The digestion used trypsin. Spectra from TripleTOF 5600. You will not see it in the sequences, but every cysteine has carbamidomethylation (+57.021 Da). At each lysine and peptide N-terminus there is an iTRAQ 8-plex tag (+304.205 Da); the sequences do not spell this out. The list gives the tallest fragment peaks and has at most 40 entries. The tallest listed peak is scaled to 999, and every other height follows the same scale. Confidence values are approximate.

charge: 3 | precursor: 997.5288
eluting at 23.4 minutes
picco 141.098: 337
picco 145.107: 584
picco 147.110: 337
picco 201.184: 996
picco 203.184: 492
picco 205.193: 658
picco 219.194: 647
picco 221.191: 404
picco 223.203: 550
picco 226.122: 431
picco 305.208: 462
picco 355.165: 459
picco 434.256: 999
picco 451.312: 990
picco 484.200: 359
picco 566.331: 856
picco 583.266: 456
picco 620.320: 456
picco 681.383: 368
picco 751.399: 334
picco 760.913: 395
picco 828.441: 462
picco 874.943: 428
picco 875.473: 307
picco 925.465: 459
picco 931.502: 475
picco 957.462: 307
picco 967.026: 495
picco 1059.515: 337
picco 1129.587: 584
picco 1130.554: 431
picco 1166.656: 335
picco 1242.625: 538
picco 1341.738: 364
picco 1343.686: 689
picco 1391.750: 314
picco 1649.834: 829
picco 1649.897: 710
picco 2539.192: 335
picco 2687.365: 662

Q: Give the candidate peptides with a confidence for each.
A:
1. EGENKPQEEVIATEFDDK - secure

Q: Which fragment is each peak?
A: 434.256 = b1; 451.312 = y1; 1649.834 = b9; 1129.587 = y7; 967.026 = b12 2+; 931.502 = b11 2+; 828.441 = y4; 620.320 = b3; 760.913 = b8 2+; 681.383 = y3; 1341.738 = y9; 484.200 = int PQEE; 1166.656 = b5; 1391.750 = b7

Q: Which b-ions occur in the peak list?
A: b1, b3, b5, b7, b8, b9, b11 and b12.

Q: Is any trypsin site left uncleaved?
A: There are none.

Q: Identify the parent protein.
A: Dehydrin (Ahy_A07g036249, A0A445CFL9), residues 33 to 50 (shared; other genes: 1).